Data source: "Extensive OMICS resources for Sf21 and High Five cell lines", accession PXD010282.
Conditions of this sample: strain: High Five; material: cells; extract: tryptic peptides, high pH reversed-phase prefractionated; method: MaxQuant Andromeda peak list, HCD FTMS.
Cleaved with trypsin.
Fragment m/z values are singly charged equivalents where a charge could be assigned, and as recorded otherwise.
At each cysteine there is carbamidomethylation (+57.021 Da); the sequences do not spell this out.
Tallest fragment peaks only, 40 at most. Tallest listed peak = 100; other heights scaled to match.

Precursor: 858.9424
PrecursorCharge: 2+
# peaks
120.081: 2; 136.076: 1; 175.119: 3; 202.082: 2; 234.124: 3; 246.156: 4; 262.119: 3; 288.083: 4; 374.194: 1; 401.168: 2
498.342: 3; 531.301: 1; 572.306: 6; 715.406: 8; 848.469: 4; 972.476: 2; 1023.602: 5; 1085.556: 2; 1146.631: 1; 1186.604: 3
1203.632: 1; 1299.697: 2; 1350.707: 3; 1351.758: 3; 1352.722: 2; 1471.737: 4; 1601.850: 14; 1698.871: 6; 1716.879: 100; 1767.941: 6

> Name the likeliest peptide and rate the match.
DGDILTLLESEREAR (confidence 99%)

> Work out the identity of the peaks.
175.119: y(1), 246.156: y(2), 288.083: b(3), 401.168: b(4), 531.301: y(4), 715.406: y(12)^2+, 972.476: y(8)-17, 1085.556: y(9)-17, 1186.604: b(11), 1203.632: y(10), 1299.697: y(11)-17, 1471.737: b(13), 1601.850: y(14), 1716.879: parent